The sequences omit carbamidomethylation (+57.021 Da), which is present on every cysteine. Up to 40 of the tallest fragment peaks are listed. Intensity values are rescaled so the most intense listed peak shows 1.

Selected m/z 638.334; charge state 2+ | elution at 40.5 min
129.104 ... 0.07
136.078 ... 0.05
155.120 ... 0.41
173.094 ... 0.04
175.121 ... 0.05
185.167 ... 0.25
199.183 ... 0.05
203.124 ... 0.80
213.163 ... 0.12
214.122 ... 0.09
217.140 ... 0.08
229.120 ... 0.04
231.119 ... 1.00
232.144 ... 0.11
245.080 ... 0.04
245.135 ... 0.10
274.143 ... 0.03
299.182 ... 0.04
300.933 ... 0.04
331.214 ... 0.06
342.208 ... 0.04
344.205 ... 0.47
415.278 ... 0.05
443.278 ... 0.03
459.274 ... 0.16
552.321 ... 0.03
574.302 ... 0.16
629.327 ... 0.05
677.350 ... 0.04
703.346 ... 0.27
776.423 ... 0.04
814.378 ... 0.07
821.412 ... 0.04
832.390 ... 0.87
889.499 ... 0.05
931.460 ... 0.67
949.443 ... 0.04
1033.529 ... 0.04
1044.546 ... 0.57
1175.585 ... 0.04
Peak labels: 175.121 [y(1) +R]; 232.144 [y(2) +G]; 331.214 [y(3) +V]; 459.274 [y(4) +Q]; 574.302 [y(5) +D]; 703.346 [y(6) +E]; 832.390 [y(7) +E]; 931.460 [y(8) +V]; 1044.546 [y(9) +L]; 1175.585 [y(10) +M]; 231.119 [b(2) +VM]; 344.205 [b(3) +L]; 443.278 [b(4) +V]; 814.378 [y(7)-H2O]; 203.124 [a(2)]; 415.278 [a(4)]; 185.167 [int(LV-CO)]; 213.163 [int(LV)]; 217.140 [int(ML-CO)]; 229.120 [int(VE)]; 245.080 [int(ED)]; 245.135 [int(ML)]; 342.208 [int(LVE)]
Plausible peptides:
  VMLVEEDQVGR at M+1 (confidence 90%)
Modifications: none
Calculated mass: 1273.6336 Da
Matched intensity: 84%
Bond coverage: 10 of 10
Observed mass: 1274.653 Da (M+1 peak)
Order not fixed by the main ion series: none

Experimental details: Conditions of this sample: material: bacterial cells; medium: meat simulation medium; time: exponential growth phase. enzyme=trypsin. Spectra were recorded on Q Exactive HF-X using HCD fragmentation.